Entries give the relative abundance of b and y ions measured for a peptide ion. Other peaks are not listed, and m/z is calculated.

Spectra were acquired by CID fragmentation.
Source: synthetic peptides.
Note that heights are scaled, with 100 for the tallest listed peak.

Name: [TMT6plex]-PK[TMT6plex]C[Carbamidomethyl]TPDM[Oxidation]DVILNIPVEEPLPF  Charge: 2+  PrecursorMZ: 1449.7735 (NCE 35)
473.276: 3% y4
602.318: 2% y5
684.481: 2% b2
731.361: 2% y6
816.430: 6% b10 2+
844.512: 1% b3
872.973: 7% b11 2+
927.482: 67% y8
929.994: 28% b12 2+
945.559: 6% b4
986.536: 71% b13 2+
1035.062: 5% b14 2+
1040.566: 13% y9
1084.597: 10% b15 2+
1149.118: 23% b16 2+
1154.609: 7% y10
1157.639: 23% b6
1213.639: 94% b17 2+
1262.166: 13% b18 2+
1267.693: 7% y11
1286.666: 20% y20 2+
1304.674: 19% b7
1318.708: 100% b19 2+
1367.234: 7% b20 2+
1380.777: 6% y12
1419.701: 13% b8

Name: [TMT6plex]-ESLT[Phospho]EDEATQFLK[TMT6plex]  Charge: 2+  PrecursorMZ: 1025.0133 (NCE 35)
359.213: 22% b1
376.276: 60% y1
446.245: 14% b2
489.360: 22% y2
533.311: 3% y7 2+
559.329: 21% b3
590.824: 2% y8 2+
636.428: 32% y3
655.346: 9% y9 2+
740.343: 11% b4
745.852: 6% y10 2+
764.487: 21% y4
802.395: 5% y11 2+
845.911: 8% y12 2+
865.534: 36% y5
869.385: 30% b5
936.572: 40% y6
984.412: 100% b6
1065.614: 82% y7
1113.455: 19% b7
1180.641: 39% y8
1184.492: 8% b8
1285.540: 9% b9
1309.684: 84% y9
1413.598: 10% b10
1490.698: 6% y10
1560.667: 12% b11
1603.782: 3% y11
1673.751: 21% b12
1690.814: 9% y12

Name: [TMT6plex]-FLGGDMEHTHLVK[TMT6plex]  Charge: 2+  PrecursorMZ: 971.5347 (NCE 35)
376.276: 43% y1
377.239: 25% b1
475.344: 34% y2
490.323: 19% b2
546.822: 10% y7 2+
547.344: 11% b3
558.771: 4% b8 2+
588.428: 33% y3
604.366: 5% b4
609.295: 3% b9 2+
612.342: 2% y8 2+
677.824: 15% b10 2+
698.366: 1% y10 2+
719.393: 100% b5
725.487: 39% y4
726.877: 14% y11 2+
734.366: 17% b11 2+
783.900: 20% b12 2+
826.535: 55% y5
850.433: 16% b6
963.594: 17% y6
979.476: 24% b7
1092.636: 9% y7
1116.535: 25% b8
1217.582: 19% b9
1223.677: 66% y8
1338.704: 6% y9
1354.641: 21% b10
1395.725: 8% y10
1452.747: 24% y11
1467.725: 22% b11
1565.831: 14% y12
1566.794: 37% b12

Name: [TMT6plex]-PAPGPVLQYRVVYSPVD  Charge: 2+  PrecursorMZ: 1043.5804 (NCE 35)
327.223: 2% b1
330.166: 4% y3
398.260: 54% b2
417.198: 3% y4
495.313: 2% b3
549.285: 2% y9 2+
552.334: 8% b4
580.261: 1% y5
613.314: 1% y10 2+
649.387: 4% b5
654.885: 21% b10 2+
669.856: 1% y11 2+
679.330: 1% y6
704.419: 17% b11 2+
719.390: 2% y12 2+
748.456: 17% b6
753.953: 42% b12 2+
767.917: 2% y13 2+
778.398: 4% y7
796.428: 3% y14 2+
835.485: 70% b13 2+
844.954: 10% y15 2+
861.540: 17% b7
879.001: 90% b14 2+
880.473: 5% y16 2+
927.527: 18% b15 2+
934.499: 8% y8
977.062: 63% b16 2+
989.598: 19% b8
1097.563: 10% y9
1152.661: 9% b9
1225.621: 7% y10
1308.763: 4% b10
1338.705: 12% y11
1407.831: 2% b11
1506.899: 7% b12
1534.826: 12% y13
1591.848: 9% y14
1669.963: 9% b13
1688.901: 100% y15
1756.995: 9% b14
1759.938: 5% y16

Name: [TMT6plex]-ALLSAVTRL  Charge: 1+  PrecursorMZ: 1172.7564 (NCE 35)
389.251: 1% y3
414.291: 20% b2
488.319: 1% y4
527.375: 34% b3
559.356: 4% y5
614.407: 38% b4
646.388: 4% y6
685.445: 63% b5
759.472: 5% y7
784.513: 83% b6
872.556: 4% y8
885.561: 39% b7
1041.662: 100% b8

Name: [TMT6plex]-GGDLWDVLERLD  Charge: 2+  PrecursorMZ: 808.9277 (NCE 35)
287.192: 2% b1
344.213: 4% b2
403.230: 9% y3
459.240: 59% b3
532.273: 3% y4
572.324: 11% b4
645.357: 6% y5
685.867: 95% b10 2+
742.409: 43% b11 2+
744.425: 86% y6
758.403: 12% b5
859.452: 7% y7
873.430: 100% b6
972.499: 22% b7
1045.531: 7% y8
1085.583: 11% b8
1158.615: 40% y9
1214.625: 12% b9
1273.642: 1% y10
1330.664: 2% y11

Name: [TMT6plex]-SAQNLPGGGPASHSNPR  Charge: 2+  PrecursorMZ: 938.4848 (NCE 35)
272.172: 2% y2
317.202: 4% b1
386.215: 1% y3
388.239: 4% b2
473.247: 4% y4
516.298: 8% b3
610.306: 6% y5
630.341: 35% b4
697.338: 5% y6
743.425: 57% b5
744.869: 10% y15 2+
780.387: 3% y16 2+
802.903: 7% b15 2+
840.478: 3% b6
851.429: 3% b16 2+
865.427: 6% y8
897.499: 5% b7
922.449: 4% y9
954.521: 2% b8
979.470: 3% y10
1011.542: 5% b9
1036.492: 6% y11
1133.545: 100% y12
1179.632: 7% b11
1246.629: 10% y13
1266.664: 3% b12
1360.672: 14% y14
1403.723: 6% b13
1488.730: 4% y15
1490.755: 2% b14
1559.767: 3% y16
1604.798: 10% b15
1701.851: 2% b16

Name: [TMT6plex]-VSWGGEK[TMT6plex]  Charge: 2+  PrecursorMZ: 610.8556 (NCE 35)
329.239: 37% b1
376.276: 30% y1
416.271: 28% b2
505.318: 5% y2
562.340: 16% y3
619.361: 39% y4
659.371: 9% b4
716.393: 6% b5
805.441: 34% y5
845.435: 22% b6
892.473: 100% y6

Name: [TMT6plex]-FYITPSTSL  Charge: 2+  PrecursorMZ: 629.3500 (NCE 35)
219.134: 7% y2
320.182: 3% y3
377.239: 2% b1
504.266: 91% y5
540.302: 5% b2
605.314: 23% y6
653.386: 25% b3
718.398: 2% y7
754.434: 100% b4
881.461: 2% y8
938.518: 6% b6
1039.566: 20% b7
1126.598: 1% b8

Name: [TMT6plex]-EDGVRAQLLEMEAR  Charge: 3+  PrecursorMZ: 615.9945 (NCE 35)
175.119: 1% y1
246.156: 32% y2
359.213: 4% b1
374.687: 1% y6 2+
375.199: 2% y3
393.719: 6% b5 2+
429.238: 4% b6 2+
431.229: 2% y7 2+
474.240: 41% b2
493.267: 5% b7 2+
495.258: 2% y8 2+
506.239: 13% y4
530.776: 4% y9 2+
531.261: 9% b3
549.809: 15% b8 2+
606.351: 29% b9 2+
608.827: 4% y10 2+
630.330: 5% b4
635.282: 6% y5
658.361: 3% y11 2+
670.872: 26% b10 2+
686.872: 83% y12 2+
736.392: 23% b11 2+
744.385: 13% y13 2+
748.366: 8% y6
786.431: 11% b5
800.914: 100% b12 2+
836.432: 14% b13 2+
857.468: 1% b6
861.450: 5% y7
989.508: 1% y8
1060.546: 3% y9